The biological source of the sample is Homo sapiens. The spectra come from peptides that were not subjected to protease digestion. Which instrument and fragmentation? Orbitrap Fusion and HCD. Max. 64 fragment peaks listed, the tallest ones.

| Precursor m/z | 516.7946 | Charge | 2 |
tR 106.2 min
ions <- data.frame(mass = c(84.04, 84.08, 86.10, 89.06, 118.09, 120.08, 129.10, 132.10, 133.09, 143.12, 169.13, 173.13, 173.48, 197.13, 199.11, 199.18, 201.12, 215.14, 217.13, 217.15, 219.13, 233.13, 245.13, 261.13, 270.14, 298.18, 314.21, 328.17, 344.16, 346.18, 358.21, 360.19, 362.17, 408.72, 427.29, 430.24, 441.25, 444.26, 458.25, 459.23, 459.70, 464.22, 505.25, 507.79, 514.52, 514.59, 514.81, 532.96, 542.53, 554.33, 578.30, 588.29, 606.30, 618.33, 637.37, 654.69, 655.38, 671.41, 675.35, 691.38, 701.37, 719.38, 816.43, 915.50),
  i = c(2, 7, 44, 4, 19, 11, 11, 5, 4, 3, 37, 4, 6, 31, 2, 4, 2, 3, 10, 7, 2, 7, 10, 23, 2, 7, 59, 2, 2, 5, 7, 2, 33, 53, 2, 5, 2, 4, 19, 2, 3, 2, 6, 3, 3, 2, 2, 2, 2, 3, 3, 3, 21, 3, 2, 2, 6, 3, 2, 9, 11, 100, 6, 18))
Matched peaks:
86.10	imm(L/I)
118.09	y1+
120.08	imm(F)
197.13	b2-CH4SO+
199.11	internal TP
215.14	internal IT
217.13	internal PF-CO
217.15	y2+
233.13	a2+
245.13	internal PF
261.13	b2+
298.18	b3-CH4SO+
314.21	y3+
328.17	internal TPF-H2O
344.16	b3-H2O+
346.18	internal TPF
358.21	internal PFL
362.17	b3+
427.29	y4+
459.23	b4+
507.79	precursor-H2O++
554.33	internal PFLPV
578.30	a5+
588.29	b5-H2O+
606.30	b5+
655.38	b6-CH4SO+
671.41	y6+
691.38	a6+
701.37	b6-H2O+
719.38	b6+
816.43	b7+
915.50	b8+
Top hit: M(ox)ITPFLPVV - 99%
Modifications: oxidation on M1
Elemental formula: C50H81N9O12S
Mass error: +2.0 ppm
Intensity explained: 69%
Cleavages seen: 7 of 8
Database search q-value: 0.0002
Observed mass: 1031.575 Da
Order not shown by the fragments: M1-I2